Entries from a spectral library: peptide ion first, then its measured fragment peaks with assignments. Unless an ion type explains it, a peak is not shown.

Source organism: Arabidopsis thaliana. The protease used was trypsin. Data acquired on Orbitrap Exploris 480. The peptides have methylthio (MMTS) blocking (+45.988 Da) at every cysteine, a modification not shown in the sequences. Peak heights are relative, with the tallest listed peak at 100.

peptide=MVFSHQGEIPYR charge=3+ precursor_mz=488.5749
(104.0537,68) [imm. M]
(110.0714,56) [imm. H]
(120.0806,21) [imm. F]
(136.0757,6) [imm. Y]
(175.1170,48) [y1]
(203.1211,100) [a2]
(338.1833,5) [y2]
(354.1559,10) [internal FSH-H2O]
(372.1664,13) [internal FSH]
(418.2040,18) [y3-NH3]
(435.2337,54) [y3]
(548.3204,22) [y4]
(677.3628,8) [y5]
(716.3676,10) [y6-H2O]
(734.3749,74) [y6]
(845.4136,20) [y7-NH3]
(999.5012,71) [y8]
(1086.5320,22) [y9]
(1216.5792,12) [y10-NH3]
(1332.6733,18) [y11]
Confidence: 99%

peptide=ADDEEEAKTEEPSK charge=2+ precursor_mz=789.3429
(129.1022,13) [y1-H2O]
(147.1132,16) [y1]
(259.0947,8) [internal EE]
(302.0991,22) [b3]
(331.1979,52) [y3]
(442.2284,10) [y4-H2O]
(589.2822,12) [y5]
(690.3378,32) [y6]
(818.4338,25) [y7]
(889.4701,31) [y8]
(1018.5109,18) [y9]
(1147.5413,19) [y10]
(1577.6908,100) [p]
Confidence: 99%

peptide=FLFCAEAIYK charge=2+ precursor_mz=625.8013
(120.0807,100) [imm. F]
(201.0865,3) [internal AE]
(233.1649,85) [a2]
(261.1599,27) [b2]
(269.0786,5) [internal FC-CO]
(272.1233,5) [internal AEA]
(292.1653,2) [y2-H2O]
(297.0728,2) [internal FC]
(310.1774,16) [y2]
(350.0836,4) [internal CAE]
(368.1104,3) [internal FCA]
(421.1230,14) [internal CAEA]
(423.2647,9) [y3]
(494.2983,9) [y4]
(623.3370,6) [y5]
(694.3765,19) [y6]
(843.3730,36) [y7]
(990.4424,67) [y8]
(1103.5317,7) [y9]
Confidence: 99%

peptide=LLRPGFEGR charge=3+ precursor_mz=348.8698
(120.0806,12) [imm. F]
(175.1188,7) [y1]
(199.1805,4) [a2]
(232.1404,13) [y2]
(270.1931,6) [internal LR]
(361.1843,5) [y3]
(401.2071,3) [y7-NH3++]
(537.3513,5) [b5]
(565.2753,7) [y5]
(662.3264,32) [y6]
(818.4266,25) [y7]
(931.5111,100) [y8]
Confidence: 99%